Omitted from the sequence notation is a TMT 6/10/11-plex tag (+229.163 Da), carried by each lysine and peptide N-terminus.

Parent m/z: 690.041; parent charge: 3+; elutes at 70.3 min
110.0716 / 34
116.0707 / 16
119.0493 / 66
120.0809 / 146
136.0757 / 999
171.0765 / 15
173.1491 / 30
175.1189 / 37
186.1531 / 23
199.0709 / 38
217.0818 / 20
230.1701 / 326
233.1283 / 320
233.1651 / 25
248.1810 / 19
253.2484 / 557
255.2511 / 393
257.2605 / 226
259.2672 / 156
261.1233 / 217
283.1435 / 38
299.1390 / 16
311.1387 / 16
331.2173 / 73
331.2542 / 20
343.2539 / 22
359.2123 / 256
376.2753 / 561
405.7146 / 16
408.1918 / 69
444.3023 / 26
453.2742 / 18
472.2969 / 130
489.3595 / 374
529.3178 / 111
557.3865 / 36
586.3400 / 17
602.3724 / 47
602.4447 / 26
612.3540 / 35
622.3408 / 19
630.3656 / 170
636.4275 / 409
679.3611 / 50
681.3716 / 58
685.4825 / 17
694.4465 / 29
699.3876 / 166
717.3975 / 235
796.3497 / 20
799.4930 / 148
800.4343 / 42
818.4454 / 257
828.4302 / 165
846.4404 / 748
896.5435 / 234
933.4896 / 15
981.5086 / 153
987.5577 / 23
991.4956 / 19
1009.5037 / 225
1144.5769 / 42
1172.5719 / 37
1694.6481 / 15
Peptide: ELGTSEYYPYFIK [firm, 99%]
Elemental formula: C94[13C]8H148N16[15N]2O27
Monoisotopic mass: 2067.0970 Da
Explained intensity: 77%
Cleavages seen: 12 of 12
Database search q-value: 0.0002
Protein match: Peptide chain release factor 1 (KIW84_041984, A0A9D5AQ11)
Protein's organism: Pisum sativum
Neutral mass: 2067.101 Da
Order taken from the database: none
Fragment assignments: immonium F (120.0809), immonium Y (136.0757), internal-SE-H2O (199.0709), internal-SE (217.0818), tag ion (230.1701), internal-YP-CO (233.1283), internal-YP (261.1233), internal-YF-CO (283.1435), internal-YF (311.1387), a1 (331.2173), b1 (359.2123), y1 (376.2753), internal-PYF (408.1918), a2 (444.3023), b2 (472.2969), y2 (489.3595), b3 (529.3178), a4 (602.3724), b4-H2O (612.3540), b4 (630.3656), y3 (636.4275), b5-H2O (699.3876), b5 (717.3975), y4 (799.4930), a6 (818.4454), b6-H2O (828.4302), b6 (846.4404), y5 (896.5435), a7 (981.5086), b7-H2O (991.4956), b7 (1009.5037), a8 (1144.5769), b8 (1172.5719)

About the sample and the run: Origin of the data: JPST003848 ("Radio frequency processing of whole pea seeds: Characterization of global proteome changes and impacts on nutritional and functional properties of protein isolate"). The sample was sourced from Lathyrus oleraceus subsp. oleraceus. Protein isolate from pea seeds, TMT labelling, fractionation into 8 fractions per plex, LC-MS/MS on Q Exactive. Recorded for this sample: material: seed protein isolate. The digest was prepared with trypsin. The data come from Q Exactive.